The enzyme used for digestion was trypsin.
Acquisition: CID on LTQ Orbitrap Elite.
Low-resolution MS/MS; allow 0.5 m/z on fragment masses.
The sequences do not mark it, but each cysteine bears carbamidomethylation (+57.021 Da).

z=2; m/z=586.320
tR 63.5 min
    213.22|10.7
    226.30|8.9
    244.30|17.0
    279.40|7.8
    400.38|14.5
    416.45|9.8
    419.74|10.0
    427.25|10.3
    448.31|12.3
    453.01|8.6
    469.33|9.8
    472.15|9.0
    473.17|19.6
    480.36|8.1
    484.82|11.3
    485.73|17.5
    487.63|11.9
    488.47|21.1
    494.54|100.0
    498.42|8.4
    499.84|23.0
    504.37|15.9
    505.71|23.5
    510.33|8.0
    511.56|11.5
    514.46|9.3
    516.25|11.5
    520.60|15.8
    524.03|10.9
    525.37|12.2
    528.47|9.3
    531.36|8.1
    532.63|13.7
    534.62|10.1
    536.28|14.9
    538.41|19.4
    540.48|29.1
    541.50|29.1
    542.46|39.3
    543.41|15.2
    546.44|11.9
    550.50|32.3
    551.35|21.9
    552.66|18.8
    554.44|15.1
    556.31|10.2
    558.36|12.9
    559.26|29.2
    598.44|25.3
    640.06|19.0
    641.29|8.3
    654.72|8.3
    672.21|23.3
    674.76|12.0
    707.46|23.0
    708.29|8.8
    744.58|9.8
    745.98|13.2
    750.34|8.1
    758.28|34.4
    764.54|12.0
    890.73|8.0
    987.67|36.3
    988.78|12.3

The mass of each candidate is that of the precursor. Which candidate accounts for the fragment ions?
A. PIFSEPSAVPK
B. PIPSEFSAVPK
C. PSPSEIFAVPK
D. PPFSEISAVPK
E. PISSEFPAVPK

Which one? C, PSPSEIFAVPK.

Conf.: very high
Fragment assignments:
y_2-H2O	226.30
y_2	244.30
b_5-H2O	480.36
y_9 2+	494.54
b_5	498.42
b_7	758.28
y_8	890.73
y_9	987.67
y_9 M+1	988.78